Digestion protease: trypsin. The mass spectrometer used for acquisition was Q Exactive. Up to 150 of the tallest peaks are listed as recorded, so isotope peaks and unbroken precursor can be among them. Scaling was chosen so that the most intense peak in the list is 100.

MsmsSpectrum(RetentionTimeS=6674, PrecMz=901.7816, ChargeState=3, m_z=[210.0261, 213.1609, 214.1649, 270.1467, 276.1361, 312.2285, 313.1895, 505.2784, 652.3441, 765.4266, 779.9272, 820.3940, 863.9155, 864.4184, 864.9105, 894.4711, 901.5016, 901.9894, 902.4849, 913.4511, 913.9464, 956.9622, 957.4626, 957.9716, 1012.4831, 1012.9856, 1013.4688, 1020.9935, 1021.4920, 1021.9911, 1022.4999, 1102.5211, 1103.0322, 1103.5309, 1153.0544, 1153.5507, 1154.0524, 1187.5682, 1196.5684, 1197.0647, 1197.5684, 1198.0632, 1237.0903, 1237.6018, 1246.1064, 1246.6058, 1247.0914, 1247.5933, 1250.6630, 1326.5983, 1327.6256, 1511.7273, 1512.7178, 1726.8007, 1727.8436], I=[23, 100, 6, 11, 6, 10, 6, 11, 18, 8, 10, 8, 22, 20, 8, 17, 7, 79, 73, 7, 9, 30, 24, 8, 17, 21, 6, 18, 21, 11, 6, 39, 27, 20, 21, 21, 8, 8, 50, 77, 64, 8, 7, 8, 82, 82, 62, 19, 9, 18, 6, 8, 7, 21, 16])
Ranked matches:
1) IVVSTYQSVSGAGKEGMDELFTQTR (almost certain)
Mods: none; Molecular formula: C116H187N31O41S; Calculated monoisotopic mass: 2702.3221 Da; Precursor mass error: +0.3 ppm; Intensity explained: 74%; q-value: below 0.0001; Observed mass: 2702.323 Da
Fragment annotation: 213.1609 b2, 214.1649 b2 isotope, 312.2285 b3, 505.2784 y4, 652.3441 y5, 765.4266 y6, 820.3940 y15++, 863.9155 y16++, 864.4184 y16++ isotope, 894.4711 y7, 913.4511 y17++, 913.9464 y17++ isotope, 956.9622 y18++, 957.4626 y18++ isotope, 957.9716 y18++ 2nd isotope, 1012.4831 y19-NH3++, 1012.9856 y19-NH3++ isotope, 1020.9935 y19++, 1021.4920 y19++ isotope, 1021.9911 y19++ 2nd isotope, 1022.4999 y19++ 3rd isotope, 1102.5211 y20++, 1103.0322 y20++ isotope, 1103.5309 y20++ 2nd isotope, 1153.0544 y21++, 1153.5507 y21++ isotope, 1154.0524 y21++ 2nd isotope, 1187.5682 y22-H2O++, 1196.5684 y22++, 1197.0647 y22++ isotope, 1197.5684 y22++ 2nd isotope, 1198.0632 y22++ 3rd isotope, 1237.0903 y23-H2O++, 1237.6018 y23-H2O++ isotope, 1246.1064 y23++, 1246.6058 y23++ isotope, 1326.5983 y11, 1511.7273 y13, 1512.7178 y13 isotope, 1726.8007 y16